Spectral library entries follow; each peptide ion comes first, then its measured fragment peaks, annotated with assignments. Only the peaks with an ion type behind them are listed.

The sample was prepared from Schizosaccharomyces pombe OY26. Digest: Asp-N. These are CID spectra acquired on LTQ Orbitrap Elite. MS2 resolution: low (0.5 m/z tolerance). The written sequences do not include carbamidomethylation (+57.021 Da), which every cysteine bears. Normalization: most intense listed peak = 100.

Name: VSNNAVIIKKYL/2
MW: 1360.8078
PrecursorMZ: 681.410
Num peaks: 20
295.1 27 y2
423.3 57 y3
424.2 22 y3 isotope
468.2 19 b5-H2O
469.2 30 b5-NH3
486.3 34 b5
533.3 33 y4-H2O
551.3 92 y4
552.4 27 y4 isotope
568.3 20 b6-NH3
585.2 24 b6
588.5 45 y10++
616.1 100 b11++
632.1 51 y11++
646.4 43 y5-H2O
777.5 78 y6
778.5 25 y6 isotope
811.5 21 b8
876.5 50 y7
1067.7 28 b10
Probability: 99%